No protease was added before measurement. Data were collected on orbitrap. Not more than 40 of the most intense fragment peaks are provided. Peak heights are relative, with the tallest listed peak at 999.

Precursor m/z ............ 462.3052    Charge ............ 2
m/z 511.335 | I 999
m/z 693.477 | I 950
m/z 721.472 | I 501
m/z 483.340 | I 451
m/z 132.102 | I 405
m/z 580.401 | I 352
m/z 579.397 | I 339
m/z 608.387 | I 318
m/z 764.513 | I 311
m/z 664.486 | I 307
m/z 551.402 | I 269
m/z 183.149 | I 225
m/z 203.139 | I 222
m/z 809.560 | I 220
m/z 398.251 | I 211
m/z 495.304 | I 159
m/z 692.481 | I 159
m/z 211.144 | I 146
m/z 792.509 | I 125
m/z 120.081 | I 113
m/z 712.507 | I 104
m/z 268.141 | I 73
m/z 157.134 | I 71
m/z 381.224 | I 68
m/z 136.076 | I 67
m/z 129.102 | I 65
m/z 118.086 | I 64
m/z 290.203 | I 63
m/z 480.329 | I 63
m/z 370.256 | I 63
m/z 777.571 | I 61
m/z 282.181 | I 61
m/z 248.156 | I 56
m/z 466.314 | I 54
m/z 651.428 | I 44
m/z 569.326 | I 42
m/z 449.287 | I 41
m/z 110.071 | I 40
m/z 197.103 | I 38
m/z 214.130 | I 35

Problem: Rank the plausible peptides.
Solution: GRALIPLAL (confident)

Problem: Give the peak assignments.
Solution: 132.10 = y1+ | 197.10 = b2-NH3+ | 203.14 = y2+ | 214.13 = b2+ | 268.14 = b3-NH3+ | 282.18 = int(PLA) | 370.26 = a4+ | 381.22 = b4-NH3+ | 398.25 = b4+ | 483.34 = a5+ | 511.34 = b5+ | 608.39 = b6+ | 693.48 = a7+ | 721.47 = b7+ | 764.51 = a8+ | 792.51 = b8+

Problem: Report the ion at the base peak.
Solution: The peak at m/z 511.335 is assigned to b5+, which represents the first 5 residues (GRALI), charge 1+.

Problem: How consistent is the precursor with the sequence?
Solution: The calculated m/z equals 462.3055; accordingly, the error equals -0.6 ppm.

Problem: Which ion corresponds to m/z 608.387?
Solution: Peak at m/z 608.387, assigned b6+: the first 6 residues (GRALIP), charge 1+.